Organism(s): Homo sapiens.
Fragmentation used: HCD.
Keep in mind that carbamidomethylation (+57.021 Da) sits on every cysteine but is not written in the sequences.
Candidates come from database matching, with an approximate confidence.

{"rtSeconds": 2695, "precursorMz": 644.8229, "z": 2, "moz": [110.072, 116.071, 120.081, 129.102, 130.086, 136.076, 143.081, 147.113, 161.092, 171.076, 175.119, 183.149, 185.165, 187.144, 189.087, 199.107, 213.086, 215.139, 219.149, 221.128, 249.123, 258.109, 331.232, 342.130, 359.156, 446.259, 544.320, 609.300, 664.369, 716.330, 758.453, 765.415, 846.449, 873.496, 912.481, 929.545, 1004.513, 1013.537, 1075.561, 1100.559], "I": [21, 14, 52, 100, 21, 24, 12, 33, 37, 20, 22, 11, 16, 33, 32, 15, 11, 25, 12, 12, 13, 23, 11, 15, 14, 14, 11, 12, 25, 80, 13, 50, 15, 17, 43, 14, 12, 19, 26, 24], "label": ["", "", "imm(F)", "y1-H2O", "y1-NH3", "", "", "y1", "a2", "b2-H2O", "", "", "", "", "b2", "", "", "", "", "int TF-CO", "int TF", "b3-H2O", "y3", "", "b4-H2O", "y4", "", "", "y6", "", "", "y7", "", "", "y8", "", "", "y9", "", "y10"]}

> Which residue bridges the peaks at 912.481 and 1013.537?
They sit 101.056 apart, and that matches threonine (T) (residue mass 101.048).

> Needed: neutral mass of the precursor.
It comes to 1287.631 Da, via (m/z − 1.00728) × 2.

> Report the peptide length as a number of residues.
It has 12 residues.

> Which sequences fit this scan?
TSSTFTFADLAK (high, 99%)

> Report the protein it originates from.
E3 SUMO-protein ligase RanBP2 (RANBP2, P49792), residues 1941 to 1952.

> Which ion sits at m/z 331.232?
The identity of the m/z 331.232 peak is y3: the last 3 residues (LAK), charge 1+.

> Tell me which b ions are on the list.
b2.

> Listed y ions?
y1, y3, y4, y6, y7, y8, y9 and y10.